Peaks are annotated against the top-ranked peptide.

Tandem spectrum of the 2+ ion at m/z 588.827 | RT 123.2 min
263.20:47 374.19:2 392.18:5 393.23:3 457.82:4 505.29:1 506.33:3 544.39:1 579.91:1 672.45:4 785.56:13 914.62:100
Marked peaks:
- 263.20: y2
- 374.19: y3-H2O
- 392.18: y3
- 505.29: y4
- 544.39: b3
- 672.45: b4
- 785.56: b5
- 914.62: b6
Leading candidate: [TMT6plex]-NVTQIEPF (prob. 99%)
Formula: C51[13C]4H86N11[15N]O16
Intensity explained: 94%
Bonds covered: 4 of 7
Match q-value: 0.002
Protein: Targeting protein for Xklp2 (TPX2, Q9ULW0)
Taxon: Homo sapiens
Measured neutral mass: 1175.639 Da
Cleavage: one end was not made by the enzyme

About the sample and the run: Material from Homo sapiens was analysed. Sample details: run type: fraction series; strain: Jurkat; material: cells; health: T-cell acute lymphoblastic leukemia cell line; time: 4 hours; tmt channels: vehicle (DMSO) x3, ALV1 1 µM, ALV2 1 µM; fraction: 23. Cleaved with trypsin. Spectra were recorded on Orbitrap Fusion Lumos using CID fragmentation. Fragment m/z values are accurate only to about 0.5.